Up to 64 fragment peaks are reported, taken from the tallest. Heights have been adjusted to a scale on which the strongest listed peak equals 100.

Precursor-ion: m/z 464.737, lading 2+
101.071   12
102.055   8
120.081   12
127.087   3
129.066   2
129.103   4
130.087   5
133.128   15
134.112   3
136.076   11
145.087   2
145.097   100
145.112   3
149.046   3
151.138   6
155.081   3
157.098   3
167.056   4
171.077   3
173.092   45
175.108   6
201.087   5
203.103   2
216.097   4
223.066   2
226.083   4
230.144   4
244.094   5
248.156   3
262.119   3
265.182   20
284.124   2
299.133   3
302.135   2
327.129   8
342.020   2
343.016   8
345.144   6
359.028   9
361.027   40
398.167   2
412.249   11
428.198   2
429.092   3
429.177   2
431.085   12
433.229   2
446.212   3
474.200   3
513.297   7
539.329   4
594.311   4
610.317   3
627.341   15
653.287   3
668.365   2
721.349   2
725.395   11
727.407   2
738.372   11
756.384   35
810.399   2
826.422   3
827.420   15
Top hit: TAENTFNK[+4.0251]
Match confidence: 0.99
Elemental formula: C39H57[2H]4N11O15
Monoisotopic mass: 927.4600 Da
Organism: Homo sapiens
Observed mass: 927.459 Da
Order taken from the database: none
Identified fragments:
a2	145.097
b2	173.092
y6	756.384
y2	265.182
y7	827.420
y1-H2O	133.128
y5	627.341
Imm-F	120.081
y6-H2O	738.372
y3	412.249
Imm-E	102.055
y4	513.297
y1	151.138
int. EN	244.094
int. AE	201.087
int. EN-H2O	226.083
int. NT	216.097
b2-H2O	155.081
y5-NH3	610.317
y1-NH3	134.112
y2-NH3	248.156
int. FN	262.119
b3-H2O	284.124
b4-H2O	398.167
b3	302.135
y7-NH3	810.399

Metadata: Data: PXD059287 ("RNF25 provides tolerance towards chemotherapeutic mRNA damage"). The sample analysed here came from Homo sapiens. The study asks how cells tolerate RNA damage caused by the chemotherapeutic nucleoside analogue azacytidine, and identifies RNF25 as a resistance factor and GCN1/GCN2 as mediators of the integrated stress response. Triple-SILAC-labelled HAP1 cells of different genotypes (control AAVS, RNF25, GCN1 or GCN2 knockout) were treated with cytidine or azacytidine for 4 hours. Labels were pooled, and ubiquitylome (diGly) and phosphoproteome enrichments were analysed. Conditions of this sample: strain: HAP1; material: cells; dose: 5 µM; time: 4 hours; extract: diGly (ubiquitin remnant) peptide enrichment. Proteolytic enzyme: trypsin. Mass spectrometer: Q Exactive Plus. Fragmentation method: HCD.